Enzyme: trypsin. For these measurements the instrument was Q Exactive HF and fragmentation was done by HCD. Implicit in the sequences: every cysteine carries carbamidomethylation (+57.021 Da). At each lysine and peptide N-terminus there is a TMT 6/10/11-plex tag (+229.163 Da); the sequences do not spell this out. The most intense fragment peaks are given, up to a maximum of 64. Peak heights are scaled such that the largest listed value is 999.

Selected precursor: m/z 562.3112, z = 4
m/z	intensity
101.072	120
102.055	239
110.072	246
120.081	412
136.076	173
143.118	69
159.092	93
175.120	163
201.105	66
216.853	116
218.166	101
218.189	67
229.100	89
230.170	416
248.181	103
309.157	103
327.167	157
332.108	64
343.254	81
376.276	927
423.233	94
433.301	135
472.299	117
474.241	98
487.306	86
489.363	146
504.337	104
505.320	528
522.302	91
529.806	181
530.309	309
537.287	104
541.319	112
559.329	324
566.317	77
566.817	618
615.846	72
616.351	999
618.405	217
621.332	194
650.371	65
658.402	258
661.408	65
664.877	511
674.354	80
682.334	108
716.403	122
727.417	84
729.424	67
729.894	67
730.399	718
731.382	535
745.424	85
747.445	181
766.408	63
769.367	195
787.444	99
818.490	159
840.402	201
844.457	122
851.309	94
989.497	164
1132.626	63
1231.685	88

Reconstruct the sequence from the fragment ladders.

The precursor, m/z 562.3112 with charge state 4+, has neutral mass 2245.216 Da.

y ions in order from the C-terminus, measured from water plus a proton (19.018):
y1 376.276: +357.258 = K(+229.16)
y2 505.320: +129.044 = E
y3 618.405: +113.085 = L/I
y4 747.445: +129.040 = E
y5 818.490: +71.045 = A
Last y ion to whole peptide (MH+): 1427.73 = a stretch that the mass alone does not identify

b ions in order from the N-terminus, measured from a proton (1.007):
b1 343.254: +342.247 = L/I with the terminal +229.16
b2 472.299: +129.045 = E
b3 559.329: +87.030 = S
b4 658.402: +99.073 = V
b5 745.424: +87.022 = S
b7 989.497: +244.073 = a mass that would fit D + E, or M(+15.99) + P

b 989.497 plus y 818.490 differs from the neutral mass plus two protons by 439.24 = a stretch that the mass alone does not identify

So far the sequence reads LESVS<244.073><439.24>AELEK, with masses in place of the unread parts. Mass does not tell L from I, so L stands for either.

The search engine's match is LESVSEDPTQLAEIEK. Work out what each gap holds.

ED weighs 244.070, for the gap of 244.073.
PTQL weighs 439.243, for the gap of 439.24.
Total: 2245.210 Da calculated, 2245.216 Da from the precursor.

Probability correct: 0.99
Fragment matches:
Imm-Q 101.072
Imm-E 102.055
cleaved tag 230.170
internal PTQ-H2O 309.157
internal PTQ 327.167
internal SED 332.108
b1 343.254
y1 376.276
b2 472.299
y2-H2O 487.306
y2 505.320
y7++ 530.309
b3-H2O 541.319
b3 559.329
y3 618.405
b4 658.402
b5-H2O 727.417
y4-H2O 729.424
b5 745.424
y4 747.445
y5 818.490
y13++ 844.457
b7 989.497